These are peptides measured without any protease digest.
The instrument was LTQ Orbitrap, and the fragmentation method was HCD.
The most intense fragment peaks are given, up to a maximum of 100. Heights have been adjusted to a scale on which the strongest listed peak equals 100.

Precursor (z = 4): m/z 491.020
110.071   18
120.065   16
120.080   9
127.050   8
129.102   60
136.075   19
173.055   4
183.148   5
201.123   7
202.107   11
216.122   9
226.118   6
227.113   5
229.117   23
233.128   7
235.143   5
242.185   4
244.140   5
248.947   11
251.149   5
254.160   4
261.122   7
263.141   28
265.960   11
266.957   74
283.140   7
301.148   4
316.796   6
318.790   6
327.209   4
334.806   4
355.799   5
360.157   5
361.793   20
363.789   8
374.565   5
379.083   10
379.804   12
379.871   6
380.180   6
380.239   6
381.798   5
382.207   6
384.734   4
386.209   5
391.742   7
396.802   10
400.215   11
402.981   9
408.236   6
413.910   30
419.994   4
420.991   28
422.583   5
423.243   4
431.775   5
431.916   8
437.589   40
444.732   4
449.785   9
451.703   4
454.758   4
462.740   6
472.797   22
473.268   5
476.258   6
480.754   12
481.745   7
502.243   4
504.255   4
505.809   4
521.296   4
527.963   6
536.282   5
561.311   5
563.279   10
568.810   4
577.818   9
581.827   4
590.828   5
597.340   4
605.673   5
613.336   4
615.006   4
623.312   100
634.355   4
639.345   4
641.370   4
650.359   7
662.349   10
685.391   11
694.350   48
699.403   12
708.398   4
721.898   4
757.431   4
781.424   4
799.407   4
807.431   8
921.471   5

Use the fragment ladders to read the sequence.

Precursor (4+) at m/z 491.020: neutral mass 1960.051 Da.

y series read C-terminus first; origin at water plus a proton (19.018):
y1 120.065: +101.047 = T
y3 380.180: +260.115 = perhaps L/I + M(+15.99), or P + Y (order unknown)
y4 536.282: +156.102 = R
y5 623.312: +87.030 = S
y6 694.350: +71.038 = A
y7 807.431: +113.081 = L/I
y8 921.471: +114.040 = N
Interval from the last y ion to the full peptide (MH+): 1039.59 = unidentified residues

From the N-terminus, the b series, with one proton (1.007) as its origin:
b2 173.055: +172.048 = perhaps D + G (order unknown)
b3 301.148: +128.093 = K
b4 400.215: +99.067 = V
b5 563.279: +163.064 = Y
b6 662.349: +99.070 = V
b7 799.407: +137.058 = H

Across the two ladders, b 799.407 to the complement of y 921.471: 241.19 = perhaps K + L/I (order unknown)

So far the sequence reads [gap 172.048]KVYVH[gap 241.19]NLASR[gap 260.115]T, with masses in place of the unread parts. L is written for L/I.

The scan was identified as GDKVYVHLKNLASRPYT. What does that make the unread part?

172.048: GD, 172.048 by calculation
241.19: LK, 241.179 by calculation
260.115: PY, 260.116 by calculation
Total: 1960.053 Da calculated, 1960.051 Da from the precursor.

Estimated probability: 0.99
Assigned peaks:
ion	m/z
y_1	120.065
y_3	380.180
y_4	536.282
y_5	623.312
y_6	694.350
y_7	807.431
y_8	921.471
y_10++	581.827
y_11++	650.359
y_13++	781.424
b_2	173.055
b_3	301.148
b_4	400.215
b_5	563.279
b_6	662.349
b_7	799.407
b_10++	577.818
b_11++	634.355
b_11+++	423.243
b_14+++	527.963
b_3-H2O	283.140
b_4-H2O	382.207
b_10-H2O++	568.810
internal-SRPY	504.255
imm. H	110.071
imm. Y	136.075